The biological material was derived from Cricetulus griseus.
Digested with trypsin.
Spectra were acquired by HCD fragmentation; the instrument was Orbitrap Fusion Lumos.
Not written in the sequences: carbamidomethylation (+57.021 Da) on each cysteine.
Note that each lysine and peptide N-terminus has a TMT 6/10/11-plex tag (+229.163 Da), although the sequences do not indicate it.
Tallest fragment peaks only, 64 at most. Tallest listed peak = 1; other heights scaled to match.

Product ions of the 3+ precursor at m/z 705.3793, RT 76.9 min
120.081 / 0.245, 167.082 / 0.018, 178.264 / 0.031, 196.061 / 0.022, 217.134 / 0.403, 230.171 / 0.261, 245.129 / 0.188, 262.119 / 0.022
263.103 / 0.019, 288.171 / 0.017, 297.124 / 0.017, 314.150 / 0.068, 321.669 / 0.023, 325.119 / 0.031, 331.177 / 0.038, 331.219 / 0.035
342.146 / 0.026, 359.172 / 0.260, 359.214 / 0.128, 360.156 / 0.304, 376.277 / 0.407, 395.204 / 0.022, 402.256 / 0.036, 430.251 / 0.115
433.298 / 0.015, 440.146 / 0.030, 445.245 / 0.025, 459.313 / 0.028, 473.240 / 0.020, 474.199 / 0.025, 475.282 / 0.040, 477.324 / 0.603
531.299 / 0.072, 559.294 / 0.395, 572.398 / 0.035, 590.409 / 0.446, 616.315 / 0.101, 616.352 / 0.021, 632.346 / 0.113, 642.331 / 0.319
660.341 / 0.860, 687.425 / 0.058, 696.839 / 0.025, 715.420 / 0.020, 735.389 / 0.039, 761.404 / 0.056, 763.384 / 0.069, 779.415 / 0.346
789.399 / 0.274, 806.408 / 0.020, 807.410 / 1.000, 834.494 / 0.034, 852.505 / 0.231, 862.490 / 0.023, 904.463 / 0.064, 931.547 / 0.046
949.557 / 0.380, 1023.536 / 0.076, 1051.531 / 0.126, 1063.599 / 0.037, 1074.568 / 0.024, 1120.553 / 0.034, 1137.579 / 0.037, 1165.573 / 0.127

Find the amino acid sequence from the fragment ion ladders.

The precursor sits at m/z 705.3793 with charge 3+, so the neutral mass is 2113.116 Da.

y series, read from the C-terminus, beginning at water plus a proton (19.018):
y1 376.277: +357.259 = K(+229.16)
y2 477.324: +101.047 = T
y3 590.409: +113.085 = L/I
y5 852.505: +262.096 = maybe D + F, or M + M; order not shown
y6 949.557: +97.052 = P
y7 1063.599: +114.042 = N
MH+ minus the last y ion: 1050.52 = unidentified residues

b series from the N-terminal end, starting value H+ (1.007):
b1 359.214: +358.207 = E with the terminal +229.16
b2 430.251: +71.037 = A
b3 559.294: +129.043 = E
b4 660.341: +101.047 = T
b5 807.410: +147.069 = F
b6 904.463: +97.053 = P
b7 1051.531: +147.068 = F
b8 1165.573: +114.042 = N

What the steps support is EAETFPFNP{262.096}LTK; they leave the rest open. Read L as L or I.

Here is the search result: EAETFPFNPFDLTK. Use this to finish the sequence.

The gap of 262.096 is FD, calculated 262.095.
Whole peptide: calculated 2113.114 Da, measured 2113.116.

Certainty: confident, 99%
Peaks accounted for: 120.081: immonium F, 217.134: internal-FP-CO, 230.171: tag ion, 245.129: internal-FP, 262.119: internal-FN, 263.103: internal-FD, 331.219: a1, 359.172: internal-PFN, 359.214: b1, 360.156: internal-PFD, 376.277: y1, 402.256: a2, 430.251: b2, 459.313: y2-H2O, 473.240: internal-PFDL, 474.199: internal-NPFD, 475.282: y6²⁺, 477.324: y2, 531.299: a3, 559.294: b3, 572.398: y3-H2O, 590.409: y3, 632.346: a4, 642.331: b4-H2O, 660.341: b4, 687.425: y4-H2O, 779.415: a5, 789.399: b5-H2O, 807.410: b5, 834.494: y5-H2O, 852.505: y5, 904.463: b6, 931.547: y6-H2O, 949.557: y6, 1023.536: a7, 1051.531: b7, 1063.599: y7, 1137.579: a8, 1165.573: b8